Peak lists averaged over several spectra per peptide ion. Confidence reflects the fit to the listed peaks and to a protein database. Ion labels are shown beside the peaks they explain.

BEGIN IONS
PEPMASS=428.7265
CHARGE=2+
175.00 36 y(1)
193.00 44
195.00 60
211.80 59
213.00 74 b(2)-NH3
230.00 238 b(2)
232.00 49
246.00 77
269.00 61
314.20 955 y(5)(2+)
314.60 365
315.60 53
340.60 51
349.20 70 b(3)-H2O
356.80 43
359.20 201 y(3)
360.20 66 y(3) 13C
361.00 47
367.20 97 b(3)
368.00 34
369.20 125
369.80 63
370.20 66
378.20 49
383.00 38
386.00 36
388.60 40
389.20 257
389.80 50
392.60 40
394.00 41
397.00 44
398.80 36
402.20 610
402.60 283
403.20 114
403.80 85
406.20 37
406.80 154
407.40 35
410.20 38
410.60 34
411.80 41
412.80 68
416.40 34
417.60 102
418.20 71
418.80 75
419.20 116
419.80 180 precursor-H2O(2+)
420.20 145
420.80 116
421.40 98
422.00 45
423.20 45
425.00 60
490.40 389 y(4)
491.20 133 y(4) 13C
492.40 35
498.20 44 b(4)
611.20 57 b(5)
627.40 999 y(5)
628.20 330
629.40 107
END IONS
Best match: TQHMIAR, confident
Modifications: none | Formula: C35H61N13O10S | Residues whose order the peaks leave open: T1-Q2

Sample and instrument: Sample origin: Danio rerio. Precursor fragmentation: CID. Expect fragment mass errors of up to 0.5 m/z.